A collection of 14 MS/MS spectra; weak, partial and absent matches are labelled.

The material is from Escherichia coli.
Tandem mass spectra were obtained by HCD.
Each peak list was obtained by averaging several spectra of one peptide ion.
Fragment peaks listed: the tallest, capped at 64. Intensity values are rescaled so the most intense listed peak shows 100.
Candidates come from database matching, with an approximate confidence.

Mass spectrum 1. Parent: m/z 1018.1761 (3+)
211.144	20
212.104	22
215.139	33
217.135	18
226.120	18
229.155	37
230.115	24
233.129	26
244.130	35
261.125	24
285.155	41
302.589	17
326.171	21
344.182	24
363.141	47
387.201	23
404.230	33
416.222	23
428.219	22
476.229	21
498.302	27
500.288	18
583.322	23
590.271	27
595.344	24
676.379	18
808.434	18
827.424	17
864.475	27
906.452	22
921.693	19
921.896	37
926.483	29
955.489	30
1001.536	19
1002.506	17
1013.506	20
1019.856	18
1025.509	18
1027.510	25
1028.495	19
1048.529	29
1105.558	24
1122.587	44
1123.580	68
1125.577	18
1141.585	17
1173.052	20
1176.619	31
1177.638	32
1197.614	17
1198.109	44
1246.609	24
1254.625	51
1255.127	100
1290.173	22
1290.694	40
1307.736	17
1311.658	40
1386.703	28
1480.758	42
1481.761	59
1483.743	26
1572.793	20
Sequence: LGNFIN(+0.98)GELWGRVDPNFPFAMLFPGSR
Est. probability: 70%
Lower-ranked matches: LGNFINGELWGRVDPN(+0.98)FPFAMLFPGSR (20%)
The doubt is over which residue is modified.
Taxon: Escherichia coli
Annotation (top candidate): y4 at 416.222, y6 at 676.379, y7^2 at 404.230, y9 at 1025.509, y10 at 1122.587, y13 at 1480.758, y22^2 at 1254.625, b3 at 285.155, b14 at 1572.793, b20^2 at 1123.580, y10-NH3 at 1105.558, y22^2 isotope at 1255.127, y13 isotope at 1481.761

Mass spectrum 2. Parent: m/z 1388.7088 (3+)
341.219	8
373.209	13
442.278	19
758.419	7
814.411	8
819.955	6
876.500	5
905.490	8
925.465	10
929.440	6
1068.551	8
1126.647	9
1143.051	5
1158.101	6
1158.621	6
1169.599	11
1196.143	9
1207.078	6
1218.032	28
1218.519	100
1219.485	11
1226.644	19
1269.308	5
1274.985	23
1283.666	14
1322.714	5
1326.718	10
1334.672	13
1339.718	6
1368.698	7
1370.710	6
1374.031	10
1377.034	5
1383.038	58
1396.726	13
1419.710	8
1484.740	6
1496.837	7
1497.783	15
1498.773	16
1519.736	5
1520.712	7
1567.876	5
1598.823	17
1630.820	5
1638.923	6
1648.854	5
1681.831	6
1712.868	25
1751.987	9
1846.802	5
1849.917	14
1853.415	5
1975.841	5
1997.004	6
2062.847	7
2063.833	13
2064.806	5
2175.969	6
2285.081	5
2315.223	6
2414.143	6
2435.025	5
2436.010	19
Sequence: LIDC(+57.02)RKQLVAEGIAAIQC(+57.02)GAFHNTTGGLTYFNTTPLGR
Est. probability: 99%
Taxon: Escherichia coli
Annotation: y4 at 442.278, y7 at 758.419, y8 at 905.490, y9 at 1068.551, y10 at 1169.599, y12 at 1339.718, y13 at 1396.726, y14 at 1497.783, y15 at 1598.823, y16 at 1712.868, y17 at 1849.917, y17^2 at 925.465, y18 at 1997.004, y21 at 2285.081, y21^2 at 1143.051, y22^2 at 1207.078, y25^2 at 1334.672, y27^2 at 1419.710, y29^2 at 1519.736, y35^3 at 1274.985, b9 at 1126.647, b11 at 1326.718, b13 at 1496.837, b14 at 1567.876, b15 at 1638.923, b15^2 at 819.955, b16 at 1751.987, b16^2 at 876.500, b21 at 2315.223, b21^2 at 1158.101, b22^2 at 1226.644, b23^2 at 1283.666, b34-NH3^2 at 1853.415, prec-NH3^3 at 1383.038, internal QLV at 341.219, b21^2 isotope at 1158.621, y14 isotope at 1498.773

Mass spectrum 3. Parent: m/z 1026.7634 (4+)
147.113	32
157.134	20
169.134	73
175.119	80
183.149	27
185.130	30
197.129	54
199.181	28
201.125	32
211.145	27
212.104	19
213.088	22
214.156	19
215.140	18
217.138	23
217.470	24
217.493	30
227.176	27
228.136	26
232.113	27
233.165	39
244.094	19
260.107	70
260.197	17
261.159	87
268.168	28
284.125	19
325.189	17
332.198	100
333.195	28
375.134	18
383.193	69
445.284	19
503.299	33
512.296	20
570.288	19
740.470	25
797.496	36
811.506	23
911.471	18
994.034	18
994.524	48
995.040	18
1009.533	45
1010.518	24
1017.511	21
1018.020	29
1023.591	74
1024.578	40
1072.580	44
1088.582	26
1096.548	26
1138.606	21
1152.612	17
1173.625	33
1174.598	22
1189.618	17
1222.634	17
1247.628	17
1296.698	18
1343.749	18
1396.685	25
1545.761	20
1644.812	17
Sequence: LFAIMQLPVADIN(+0.98)AQNAIMHDGKASEGDIQGHVDGWIK
Est. probability: 45%
Lower-ranked matches: LFAIMQLPVADINAQN(+0.98)AIMHDGKASEGDIQGHVDGWIK (40%)
The doubt is over which residue is modified.
Taxon: Escherichia coli
Annotation (top candidate): y1 at 147.113, y2 at 260.197, y4 at 503.299, y8 at 911.471, y10 at 1152.612, y26^2 at 1396.685, y31^3 at 1096.548, b2 at 261.159, b3 at 332.198, b4 at 445.284, b20-NH3^2 at 1088.582, b22-NH3^2 at 1174.598, a2 at 233.165, internal PVA at 268.168, internal PVAD at 383.193, b3 isotope at 333.195

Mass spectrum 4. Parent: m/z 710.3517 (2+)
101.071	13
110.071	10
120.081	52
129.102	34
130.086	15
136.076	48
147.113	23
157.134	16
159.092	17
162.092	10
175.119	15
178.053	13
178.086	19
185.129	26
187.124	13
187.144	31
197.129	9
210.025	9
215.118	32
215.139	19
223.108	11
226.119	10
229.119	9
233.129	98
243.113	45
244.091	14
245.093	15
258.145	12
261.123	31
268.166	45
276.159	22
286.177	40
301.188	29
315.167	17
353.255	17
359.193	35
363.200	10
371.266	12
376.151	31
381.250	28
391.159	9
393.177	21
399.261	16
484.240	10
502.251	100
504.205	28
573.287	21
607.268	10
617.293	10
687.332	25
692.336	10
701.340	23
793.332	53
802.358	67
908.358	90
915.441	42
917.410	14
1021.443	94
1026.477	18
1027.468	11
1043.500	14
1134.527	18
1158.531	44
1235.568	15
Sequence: LATIIDGEEDSTR
Est. probability: 99%
Annotation: y1 at 175.119, y3 at 363.200, y5 at 607.268, y7 at 793.332, y8 at 908.358, y9 at 1021.443, y10 at 1134.527, y11 at 1235.568, b2 at 185.129, b3 at 286.177, b4 at 399.261, b3-H2O at 268.166, b4-H2O at 381.250, a2 at 157.134, a4 at 371.266, prec-H2O^2 at 701.340

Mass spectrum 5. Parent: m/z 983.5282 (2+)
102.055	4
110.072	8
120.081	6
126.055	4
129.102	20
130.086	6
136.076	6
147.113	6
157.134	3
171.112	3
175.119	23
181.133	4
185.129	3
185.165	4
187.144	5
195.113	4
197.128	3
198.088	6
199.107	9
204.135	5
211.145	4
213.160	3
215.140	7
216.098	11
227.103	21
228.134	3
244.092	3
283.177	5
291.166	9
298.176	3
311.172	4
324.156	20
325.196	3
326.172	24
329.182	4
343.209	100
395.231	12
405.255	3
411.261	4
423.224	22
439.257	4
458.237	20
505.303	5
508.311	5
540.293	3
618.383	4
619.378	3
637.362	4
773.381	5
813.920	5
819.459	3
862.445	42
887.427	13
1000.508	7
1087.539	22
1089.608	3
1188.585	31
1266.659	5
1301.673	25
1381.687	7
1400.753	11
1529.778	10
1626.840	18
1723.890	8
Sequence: KIPPEVLTSLN(+0.98)SIDDPAR
Est. probability: 60%
Lower-ranked matches: none of these (40%)
Annotation: y1 at 175.119, y3 at 343.209, y4 at 458.237, y7 at 773.381, y3-H2O at 325.196, y3-NH3 at 326.172, internal PPE at 324.156, internal PPEV at 423.224, internal PEVL at 439.257, internal PPEVLT at 637.362, Imm-E at 102.055

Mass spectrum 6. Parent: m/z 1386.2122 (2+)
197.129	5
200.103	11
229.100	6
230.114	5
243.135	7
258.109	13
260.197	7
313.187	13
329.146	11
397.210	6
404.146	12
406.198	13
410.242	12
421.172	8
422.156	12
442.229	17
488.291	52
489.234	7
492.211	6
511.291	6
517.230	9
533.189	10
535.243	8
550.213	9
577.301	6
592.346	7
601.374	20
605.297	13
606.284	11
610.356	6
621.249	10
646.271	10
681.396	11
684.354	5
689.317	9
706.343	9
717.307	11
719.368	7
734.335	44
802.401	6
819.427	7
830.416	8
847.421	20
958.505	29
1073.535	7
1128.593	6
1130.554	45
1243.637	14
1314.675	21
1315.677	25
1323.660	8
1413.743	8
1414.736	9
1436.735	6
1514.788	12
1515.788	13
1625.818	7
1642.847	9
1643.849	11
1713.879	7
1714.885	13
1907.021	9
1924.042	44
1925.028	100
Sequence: LAQEYEIPLAQ(+0.98)TVAIGDGANDLPMIK
Est. probability: 99%
Taxon: Escherichia coli
Annotation: y2 at 260.197, y4 at 488.291, y5 at 601.374, y9 at 958.505, y10 at 1073.535, y11 at 1130.554, y12 at 1243.637, y13 at 1314.675, y14 at 1413.743, y15 at 1514.788, y16 at 1643.849, y17 at 1714.885, y19 at 1925.028, b3 at 313.187, b4 at 442.229, b5 at 605.297, b6 at 734.335, b7 at 847.421, b10 at 1128.593, y16-H2O at 1625.818, y19-H2O at 1907.021, b6-NH3 at 717.307, a5 at 577.301, a6 at 706.343, a7 at 819.427, internal AQ at 200.103, internal PM at 229.100, internal QE-CO at 230.114, internal EI at 243.135, internal QE at 258.109, internal AQE at 329.146, internal EYE-H2O at 404.146, internal YEI at 406.198, internal QEY at 421.172, internal EYE at 422.156, internal AQEY at 492.211, internal EYEI at 535.243, internal QEYE at 550.213, y13 isotope at 1315.677, y14 isotope at 1414.736, y15 isotope at 1515.788

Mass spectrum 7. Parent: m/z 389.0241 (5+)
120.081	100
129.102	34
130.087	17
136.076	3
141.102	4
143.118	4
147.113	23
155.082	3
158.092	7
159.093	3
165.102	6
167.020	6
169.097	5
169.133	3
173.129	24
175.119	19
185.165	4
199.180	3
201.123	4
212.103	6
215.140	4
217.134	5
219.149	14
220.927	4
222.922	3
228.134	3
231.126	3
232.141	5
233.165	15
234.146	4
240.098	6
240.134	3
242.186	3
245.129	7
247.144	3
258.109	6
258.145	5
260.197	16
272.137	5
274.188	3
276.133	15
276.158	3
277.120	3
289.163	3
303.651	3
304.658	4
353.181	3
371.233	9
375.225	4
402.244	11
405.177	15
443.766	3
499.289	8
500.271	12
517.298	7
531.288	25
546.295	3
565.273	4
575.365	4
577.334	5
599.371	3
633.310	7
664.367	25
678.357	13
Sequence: KHQKPVPALN(+0.98)QPGGIVEK
Est. probability: 60%
Lower-ranked matches: none of these (40%)
Annotation: y1 at 147.113, y2 at 276.158, y3 at 375.225, b8^2 at 443.766, y1-H2O at 129.102, y1-NH3 at 130.087, y2-H2O at 258.145

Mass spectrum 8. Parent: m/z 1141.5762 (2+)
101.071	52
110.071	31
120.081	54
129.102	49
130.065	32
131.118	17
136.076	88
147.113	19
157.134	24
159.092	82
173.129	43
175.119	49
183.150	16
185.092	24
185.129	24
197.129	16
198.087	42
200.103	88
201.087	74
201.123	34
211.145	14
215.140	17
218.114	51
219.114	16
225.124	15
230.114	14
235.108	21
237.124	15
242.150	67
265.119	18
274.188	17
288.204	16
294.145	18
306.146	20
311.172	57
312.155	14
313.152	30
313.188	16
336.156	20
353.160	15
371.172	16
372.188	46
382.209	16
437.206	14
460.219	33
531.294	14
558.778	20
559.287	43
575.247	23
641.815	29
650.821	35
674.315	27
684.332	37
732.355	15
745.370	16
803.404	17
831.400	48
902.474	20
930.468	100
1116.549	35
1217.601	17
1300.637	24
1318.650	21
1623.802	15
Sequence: KQDPSGAFVWTTYAALQSLQA
Est. probability: 90%
Taxon: Escherichia coli
Annotation: y2 at 218.114, b3 at 372.188, b7 at 684.332, b8 at 831.400, b9 at 930.468, b10 at 1116.549, b10^2 at 558.778, b11 at 1217.601, b12 at 1318.650, y2-H2O at 200.103, y2-NH3 at 201.087, y3-H2O at 313.188, b12-H2O at 1300.637, b12-H2O^2 at 650.821, b13-H2O^2 at 732.355, a8 at 803.404, a9 at 902.474, internal YAA at 306.146, internal PSGA at 313.152, internal TYA at 336.156, internal TTYA at 437.206, internal PSGAF at 460.219, internal PSGAFV at 559.287, Imm-Q at 101.071, Imm-F at 120.081, Imm-Y at 136.076, Imm-W at 159.092, y2 isotope at 219.114

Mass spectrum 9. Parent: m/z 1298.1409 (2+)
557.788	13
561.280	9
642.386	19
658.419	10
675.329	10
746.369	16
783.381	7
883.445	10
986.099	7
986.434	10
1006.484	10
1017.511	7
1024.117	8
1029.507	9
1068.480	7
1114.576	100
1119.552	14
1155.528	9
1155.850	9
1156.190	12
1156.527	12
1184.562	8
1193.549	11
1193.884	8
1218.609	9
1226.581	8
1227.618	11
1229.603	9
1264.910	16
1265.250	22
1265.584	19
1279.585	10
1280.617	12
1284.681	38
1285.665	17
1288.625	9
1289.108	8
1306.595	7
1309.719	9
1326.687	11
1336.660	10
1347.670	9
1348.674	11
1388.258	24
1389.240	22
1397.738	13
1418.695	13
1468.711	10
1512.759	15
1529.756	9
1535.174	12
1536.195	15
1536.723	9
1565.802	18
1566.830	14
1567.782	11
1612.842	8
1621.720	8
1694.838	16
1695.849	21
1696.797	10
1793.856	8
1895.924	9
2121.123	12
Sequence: LDIATGETVEFAEVLM(+15.99)IAN(+0.98)GEEVK
Est. probability: 60%
Lower-ranked matches: none of these (40%)
Annotation: y5 at 561.280, y12 at 1348.674, y14 at 1566.830, y15 at 1695.849, y17 at 1895.924, b10 at 1029.507, y12-CH4SO at 1284.681, b8-H2O at 783.381, b12-H2O at 1229.603, prec-H2O^2 at 1289.108, y12-CH4SO isotope at 1285.665

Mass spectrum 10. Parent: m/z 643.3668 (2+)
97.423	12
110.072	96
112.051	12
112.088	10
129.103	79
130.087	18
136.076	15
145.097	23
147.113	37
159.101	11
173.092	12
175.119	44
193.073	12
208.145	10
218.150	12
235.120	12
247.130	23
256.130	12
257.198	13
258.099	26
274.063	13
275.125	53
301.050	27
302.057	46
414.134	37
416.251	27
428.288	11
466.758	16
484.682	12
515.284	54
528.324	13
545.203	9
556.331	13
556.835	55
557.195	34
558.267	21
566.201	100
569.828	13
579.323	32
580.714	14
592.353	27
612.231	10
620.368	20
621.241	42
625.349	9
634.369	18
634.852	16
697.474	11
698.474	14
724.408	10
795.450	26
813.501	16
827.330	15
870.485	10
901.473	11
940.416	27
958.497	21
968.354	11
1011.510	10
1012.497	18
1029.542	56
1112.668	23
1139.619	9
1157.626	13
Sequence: KKAGPTWTPTAK
Est. probability: 99%
Taxon: Escherichia coli
Annotation: y1 at 147.113, y2 at 218.150, y4 at 416.251, y8 at 901.473, y9 at 958.497, y10 at 1029.542, y11 at 1157.626, y11^2 at 579.323, b2 at 257.198, b8 at 870.485, b11 at 1139.619, y1-H2O at 129.103, y1-NH3 at 130.087, y10-H2O at 1011.510, y10-NH3 at 1012.497, prec-H2O^2 at 634.369, prec-NH3^2 at 634.852, internal GPT at 256.130

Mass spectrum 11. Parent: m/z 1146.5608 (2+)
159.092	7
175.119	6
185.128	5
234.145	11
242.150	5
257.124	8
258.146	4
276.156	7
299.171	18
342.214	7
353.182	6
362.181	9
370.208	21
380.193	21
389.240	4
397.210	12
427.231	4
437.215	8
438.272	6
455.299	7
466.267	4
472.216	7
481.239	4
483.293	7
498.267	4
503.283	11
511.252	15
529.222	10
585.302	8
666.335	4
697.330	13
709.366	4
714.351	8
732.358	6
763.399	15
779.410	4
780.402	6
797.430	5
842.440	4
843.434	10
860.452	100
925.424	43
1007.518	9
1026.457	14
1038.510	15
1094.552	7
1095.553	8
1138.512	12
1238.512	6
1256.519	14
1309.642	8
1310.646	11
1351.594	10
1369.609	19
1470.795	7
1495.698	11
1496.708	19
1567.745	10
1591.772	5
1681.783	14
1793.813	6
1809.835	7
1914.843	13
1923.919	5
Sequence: LANALQN(+0.98)AGESQSFPPYNIEK
Est. probability: 99%
Taxon: Escherichia coli
Annotation: y2 at 276.156, y3 at 389.240, y4 at 503.283, y6 at 763.399, y7 at 860.452, y8 at 1007.518, y9 at 1094.552, y11 at 1309.642, y13 at 1495.698, y15 at 1681.783, y16 at 1809.835, b2 at 185.128, b3 at 299.171, b4 at 370.208, b5 at 483.293, y2-H2O at 258.146, y7-H2O at 842.440, b4-NH3 at 353.182, b5-NH3 at 466.267, b8-H2O at 779.410, a4 at 342.214, a5 at 455.299, internal LQ at 242.150, internal ANA at 257.124, internal NALQ at 427.231, internal PPYN at 472.216, internal PPYNI at 585.302, internal PPYNIE at 714.351, y9 isotope at 1095.553, y11 isotope at 1310.646, y13 isotope at 1496.708

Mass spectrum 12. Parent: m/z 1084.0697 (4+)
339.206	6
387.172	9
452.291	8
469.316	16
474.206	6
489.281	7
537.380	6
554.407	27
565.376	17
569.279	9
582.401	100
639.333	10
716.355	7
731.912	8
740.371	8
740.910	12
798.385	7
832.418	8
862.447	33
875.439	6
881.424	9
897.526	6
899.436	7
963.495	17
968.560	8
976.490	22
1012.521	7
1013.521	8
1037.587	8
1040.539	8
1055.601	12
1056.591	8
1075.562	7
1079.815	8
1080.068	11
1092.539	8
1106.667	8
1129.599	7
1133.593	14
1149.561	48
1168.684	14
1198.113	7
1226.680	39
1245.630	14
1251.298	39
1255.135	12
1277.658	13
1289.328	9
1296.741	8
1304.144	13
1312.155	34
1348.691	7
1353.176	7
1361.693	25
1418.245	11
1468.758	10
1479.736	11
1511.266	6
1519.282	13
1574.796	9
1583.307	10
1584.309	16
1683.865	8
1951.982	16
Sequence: KLNLIPSMASIQTTLVNNEVSKPLFDMAKGETPFEINSR
Est. probability: 99%
Taxon: Escherichia coli
Annotation: y4 at 489.281, y7 at 862.447, y8 at 963.495, y9 at 1092.539, y10 at 1149.561, y11 at 1277.658, y11^2 at 639.333, y12 at 1348.691, y13 at 1479.736, y13^2 at 740.371, y17 at 1951.982, y17^2 at 976.490, y18^2 at 1040.539, y20^2 at 1133.593, y21^2 at 1198.113, y22^2 at 1255.135, y23^2 at 1312.155, y24^2 at 1361.693, y26^2 at 1468.758, y27^2 at 1519.282, y28^2 at 1583.307, y34^3 at 1251.298, b4 at 469.316, b5 at 582.401, b8 at 897.526, b9 at 968.560, b10 at 1055.601, b11 at 1168.684, b12 at 1296.741, y24-NH3^2 at 1353.176, y28-NH3^2 at 1574.796, b3-NH3 at 339.206, b4-NH3 at 452.291, b5-NH3 at 565.376, b10-H2O at 1037.587, b14-H2O^2 at 740.910, a5 at 554.407, prec-NH3^4 at 1079.815, internal PSMA at 387.172, internal PSMAS at 474.206, b10 isotope at 1056.591, prec-NH3^4 isotope at 1080.068

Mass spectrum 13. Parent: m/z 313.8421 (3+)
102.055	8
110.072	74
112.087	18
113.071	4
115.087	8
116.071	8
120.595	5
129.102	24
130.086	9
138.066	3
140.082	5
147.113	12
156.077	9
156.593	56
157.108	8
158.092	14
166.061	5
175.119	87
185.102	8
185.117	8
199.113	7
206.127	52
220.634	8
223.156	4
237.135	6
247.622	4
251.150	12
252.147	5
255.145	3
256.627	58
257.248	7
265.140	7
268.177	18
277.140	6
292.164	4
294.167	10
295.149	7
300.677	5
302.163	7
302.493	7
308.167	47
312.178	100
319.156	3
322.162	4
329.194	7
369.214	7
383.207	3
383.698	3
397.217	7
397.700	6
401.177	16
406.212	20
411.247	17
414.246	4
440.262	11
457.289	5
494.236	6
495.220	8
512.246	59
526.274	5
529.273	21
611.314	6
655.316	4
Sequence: KREDVHR
Est. probability: 99%
Taxon: Escherichia coli
Annotation: y1 at 175.119, y2 at 312.178, y2^2 at 156.593, y3 at 411.247, y3^2 at 206.127, y4 at 526.274, y5 at 655.316, y6^2 at 406.212, b3 at 414.246, b4 at 529.273, b4^2 at 265.140, b6^2 at 383.207, y1-H2O at 157.108, y1-NH3 at 158.092, y2-H2O at 294.167, y2-NH3 at 295.149, y5-H2O^2 at 319.156, y6-NH3^2 at 397.700, b2-NH3 at 268.177, b3-NH3 at 397.217, b3-NH3^2 at 199.113, b4-NH3 at 512.246, b4-NH3^2 at 256.627, b5-NH3 at 611.314, prec-NH3^3 at 308.167, internal VH at 237.135, internal RED at 401.177, Imm-E at 102.055, Imm-H at 110.072, Imm-R-NH3 at 112.087

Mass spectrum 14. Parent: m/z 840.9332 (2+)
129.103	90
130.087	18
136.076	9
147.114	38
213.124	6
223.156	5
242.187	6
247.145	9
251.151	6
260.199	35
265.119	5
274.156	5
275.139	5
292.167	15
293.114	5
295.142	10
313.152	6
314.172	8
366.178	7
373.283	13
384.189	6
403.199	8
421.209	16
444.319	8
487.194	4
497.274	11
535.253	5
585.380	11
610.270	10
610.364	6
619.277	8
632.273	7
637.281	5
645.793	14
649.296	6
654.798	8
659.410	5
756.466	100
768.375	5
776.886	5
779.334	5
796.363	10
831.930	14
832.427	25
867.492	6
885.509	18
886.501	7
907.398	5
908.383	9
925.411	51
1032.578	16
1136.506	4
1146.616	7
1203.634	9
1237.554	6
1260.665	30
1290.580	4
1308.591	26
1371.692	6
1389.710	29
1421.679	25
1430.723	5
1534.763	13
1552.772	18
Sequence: KYEGGNFEPGGTALLK
Est. probability: 99%
Annotation: y1 at 147.114, y2 at 260.199, y3 at 373.283, y4 at 444.319, y7 at 659.410, y8 at 756.466, y9 at 885.509, y10 at 1032.578, y11 at 1146.616, y12 at 1203.634, y13 at 1260.665, y14 at 1389.710, y15 at 1552.772, y15^2 at 776.886, b2 at 292.167, b3 at 421.209, b5 at 535.253, b6 at 649.296, b7 at 796.363, b8 at 925.411, b11 at 1136.506, b12 at 1237.554, b12^2 at 619.277, b13 at 1308.591, b13^2 at 654.798, b14 at 1421.679, b15 at 1534.763, y1-H2O at 129.103, y1-NH3 at 130.087, y2-H2O at 242.187, y9-H2O at 867.492, y14-H2O at 1371.692, y15-NH3^2 at 768.375, b2-H2O at 274.156, b2-NH3 at 275.139, b3-H2O at 403.199, b6-NH3 at 632.273, b7-NH3 at 779.334, b8-H2O at 907.398, b8-NH3 at 908.383, b12-H2O^2 at 610.270, b13-H2O at 1290.580, b13-H2O^2 at 645.793, prec-H2O^2 at 831.930, prec-NH3^2 at 832.427, internal YE-CO at 265.119, internal YE at 293.114, internal PGGT at 313.152, internal PGGTA at 384.189, internal PGGTAL at 497.274, Imm-Y at 136.076, y9 isotope at 886.501